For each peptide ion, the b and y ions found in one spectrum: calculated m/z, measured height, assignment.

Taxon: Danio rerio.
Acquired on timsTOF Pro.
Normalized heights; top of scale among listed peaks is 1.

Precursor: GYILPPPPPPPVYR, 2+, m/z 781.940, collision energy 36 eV
221.0921 = 0.517 (b2)
334.1761 = 1.000 (b3)
447.2602 = 0.430 (b4)
534.3035 = 0.537 (y4)
544.3130 = 0.364 (b5)
631.3562 = 0.139 (y5)
641.3657 = 0.265 (b6)
728.4090 = 0.073 (y6)
738.4185 = 0.258 (b7)
825.4617 = 0.212 (y7)
922.5145 = 0.139 (y8)
1019.5673 = 0.179 (y9)
1116.6200 = 0.132 (y10)

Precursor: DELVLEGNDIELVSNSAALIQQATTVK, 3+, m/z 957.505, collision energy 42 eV
245.0768 = 0.500 (b2)
347.2289 = 0.150 (y3)
358.1609 = 0.167 (b3)
448.2766 = 0.500 (y4)
457.2293 = 1.000 (b4)
519.3137 = 0.167 (y5)
570.3134 = 0.367 (b5)
647.3723 = 0.300 (y6)
699.3560 = 0.667 (b6)
775.4308 = 0.467 (y7)
870.4203 = 0.867 (b8)
888.5149 = 0.667 (y8)
985.4473 = 0.667 (b9)
1001.5990 = 0.317 (y9)
1072.6361 = 0.350 (y10)
1098.5314 = 0.550 (b10)
1151.1002 = 0.167 (y22(2+))
1207.6423 = 0.733 (y23(2+))
1230.7052 = 0.167 (y12)

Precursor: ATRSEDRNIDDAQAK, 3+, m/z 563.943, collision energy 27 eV
346.2085 = 0.102 (y3)
408.7016 = 0.390 (b7(2+))
417.2456 = 0.483 (y4)
515.7675 = 0.407 (y9(2+))
532.2726 = 0.153 (y5)
545.2678 = 0.415 (b5)
573.2809 = 0.381 (y10(2+))
579.7785 = 0.347 (b10(2+))
637.2920 = 0.839 (b11(2+))
637.8022 = 0.441 (y11(2+))
647.2995 = 0.076 (y6)
660.2947 = 0.424 (b6)
672.8105 = 0.322 (b12(2+))
681.3182 = 0.288 (y12(2+))
736.8398 = 0.610 (b13(2+))
759.3688 = 0.297 (y13(2+))
772.3584 = 1.000 (b14(2+))
874.4265 = 0.102 (y8)